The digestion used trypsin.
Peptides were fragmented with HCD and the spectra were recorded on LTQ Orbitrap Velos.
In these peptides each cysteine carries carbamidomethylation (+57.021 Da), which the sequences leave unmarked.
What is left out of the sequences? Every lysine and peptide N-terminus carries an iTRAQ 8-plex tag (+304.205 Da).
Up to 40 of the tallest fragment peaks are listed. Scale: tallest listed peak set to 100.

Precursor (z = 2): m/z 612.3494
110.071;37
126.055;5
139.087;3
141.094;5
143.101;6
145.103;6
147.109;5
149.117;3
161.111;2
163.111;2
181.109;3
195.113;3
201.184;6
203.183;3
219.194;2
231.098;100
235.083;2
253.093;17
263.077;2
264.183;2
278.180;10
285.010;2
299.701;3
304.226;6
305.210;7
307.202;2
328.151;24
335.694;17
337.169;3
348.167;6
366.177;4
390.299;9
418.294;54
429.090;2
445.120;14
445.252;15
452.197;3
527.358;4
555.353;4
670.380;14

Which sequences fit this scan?
LHDLLPPD
Confidence: firm

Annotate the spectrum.
110.07 Imm-H; 195.11 internal PP; 231.10 y(2); 253.09 internal HD; 305.21 tag ion; 328.15 y(3); 366.18 internal HDL; 390.30 a(1); 418.29 b(1); 527.36 a(2); 555.35 b(2); 670.38 b(3)

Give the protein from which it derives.
CTD small phosphatase-like protein 2 (Ctdspl2, Q5XIK8, Rattus norvegicus), residues 458 to 465.